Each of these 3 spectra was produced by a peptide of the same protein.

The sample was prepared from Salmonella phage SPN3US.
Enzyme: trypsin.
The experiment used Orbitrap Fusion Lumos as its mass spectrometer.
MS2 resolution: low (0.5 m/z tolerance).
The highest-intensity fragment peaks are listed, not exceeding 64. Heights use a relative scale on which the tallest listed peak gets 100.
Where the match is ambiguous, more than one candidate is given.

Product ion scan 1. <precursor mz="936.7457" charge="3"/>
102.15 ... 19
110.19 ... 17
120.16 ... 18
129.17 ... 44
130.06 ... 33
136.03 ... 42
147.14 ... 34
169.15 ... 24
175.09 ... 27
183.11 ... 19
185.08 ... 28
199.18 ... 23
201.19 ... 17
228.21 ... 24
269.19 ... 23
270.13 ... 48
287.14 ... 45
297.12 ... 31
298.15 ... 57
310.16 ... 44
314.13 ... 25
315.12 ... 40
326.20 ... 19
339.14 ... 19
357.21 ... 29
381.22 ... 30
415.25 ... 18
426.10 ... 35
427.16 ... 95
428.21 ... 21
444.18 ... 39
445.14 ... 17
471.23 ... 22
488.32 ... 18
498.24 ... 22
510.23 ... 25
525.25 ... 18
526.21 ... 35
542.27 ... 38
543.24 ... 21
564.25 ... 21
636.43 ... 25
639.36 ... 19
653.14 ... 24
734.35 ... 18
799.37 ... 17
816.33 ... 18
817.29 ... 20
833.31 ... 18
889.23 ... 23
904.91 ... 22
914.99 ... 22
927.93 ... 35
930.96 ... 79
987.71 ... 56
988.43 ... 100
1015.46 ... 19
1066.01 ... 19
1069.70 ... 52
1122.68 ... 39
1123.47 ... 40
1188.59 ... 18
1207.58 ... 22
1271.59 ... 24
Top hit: QWEVQYPTGYDEDGRDMVEEAYK - 99%
Peak identities:
147.14	y1
310.16	y2
381.22	y3
510.23	y4
639.36	y5
889.23	y15++
987.71	y17++
1069.70	y18++
315.12	b2
444.18	b3
129.17	y1-H2O
1123.47	y9-NH3
297.12	b2-H2O
298.15	b2-NH3
427.16	b3-NH3
525.25	b4-H2O
526.21	b4-NH3
816.33	b6-H2O
817.29	b6-NH3
1015.46	b8-NH3
287.14	a2
930.96	parent-H2O+++
136.03	Imm-Y
428.21	b3-NH3 13C

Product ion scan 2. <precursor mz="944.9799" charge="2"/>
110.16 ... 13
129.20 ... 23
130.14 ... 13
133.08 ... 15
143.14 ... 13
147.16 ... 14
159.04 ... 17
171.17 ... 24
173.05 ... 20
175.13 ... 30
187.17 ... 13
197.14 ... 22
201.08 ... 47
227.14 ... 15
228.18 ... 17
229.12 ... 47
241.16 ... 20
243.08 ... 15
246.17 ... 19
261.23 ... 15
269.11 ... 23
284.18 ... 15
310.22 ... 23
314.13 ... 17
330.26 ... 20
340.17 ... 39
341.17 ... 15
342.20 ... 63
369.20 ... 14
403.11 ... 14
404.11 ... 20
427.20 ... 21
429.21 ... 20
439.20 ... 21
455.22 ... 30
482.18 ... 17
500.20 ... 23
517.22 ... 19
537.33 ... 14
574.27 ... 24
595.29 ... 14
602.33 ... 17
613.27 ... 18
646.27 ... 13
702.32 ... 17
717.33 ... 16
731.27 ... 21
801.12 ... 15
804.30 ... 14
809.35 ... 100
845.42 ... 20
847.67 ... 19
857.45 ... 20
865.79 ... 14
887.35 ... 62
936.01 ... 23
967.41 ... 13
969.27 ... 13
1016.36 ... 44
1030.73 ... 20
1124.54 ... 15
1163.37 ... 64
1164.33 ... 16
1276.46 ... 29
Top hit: SAIPMLLFEGQQGNIDR - 99%
Peak identities:
175.13	y1
403.11	y3
517.22	y4
574.27	y5
702.32	y6
887.35	y8
1016.36	y9
1163.37	y10
1276.46	y11
809.35	y14++
159.04	b2
369.20	b4
500.20	b5
613.27	b6
482.18	b5-H2O
595.29	b6-H2O
845.42	a8
936.01	parent-H2O++
1164.33	y10 13C

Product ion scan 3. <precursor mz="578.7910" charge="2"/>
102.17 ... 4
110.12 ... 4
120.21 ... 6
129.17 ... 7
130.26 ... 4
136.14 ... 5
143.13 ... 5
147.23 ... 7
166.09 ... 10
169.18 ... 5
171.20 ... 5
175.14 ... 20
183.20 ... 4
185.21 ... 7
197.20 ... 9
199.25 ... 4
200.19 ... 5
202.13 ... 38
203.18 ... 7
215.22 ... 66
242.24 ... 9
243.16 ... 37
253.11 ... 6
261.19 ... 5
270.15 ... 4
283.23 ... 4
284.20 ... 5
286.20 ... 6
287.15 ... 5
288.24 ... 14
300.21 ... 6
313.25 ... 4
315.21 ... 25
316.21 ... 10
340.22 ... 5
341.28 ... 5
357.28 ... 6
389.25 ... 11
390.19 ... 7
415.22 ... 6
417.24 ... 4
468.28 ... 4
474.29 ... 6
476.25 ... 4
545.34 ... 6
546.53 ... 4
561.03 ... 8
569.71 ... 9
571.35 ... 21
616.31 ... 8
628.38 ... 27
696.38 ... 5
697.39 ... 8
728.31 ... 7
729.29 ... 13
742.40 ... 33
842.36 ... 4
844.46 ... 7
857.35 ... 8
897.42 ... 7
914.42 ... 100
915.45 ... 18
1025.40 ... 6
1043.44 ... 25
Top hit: LEGDNGPWLR - 99%
Peak identities:
175.14	y1
288.24	y2
474.29	y3
571.35	y4
628.38	y5
742.40	y6
857.35	y7
914.42	y8
1043.44	y9
243.16	b2
300.21	b3
415.22	b4
270.15	y2-H2O
897.42	y8-NH3
1025.40	y9-H2O
215.22	a2
569.71	parent-H2O++
915.45	y8 13C

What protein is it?
Putative DNA-directed RNA polymerase beta' subunit (SPN3US_0035, G5DEC8).

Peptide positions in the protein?
QWEVQYPTGYDEDGRDMVEEAYK (145-167), LEGDNGPWLR (305-314), SAIPMLLFEGQQGNIDR (660-676).

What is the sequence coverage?
Coverage by residue: 50 of 701 (7%).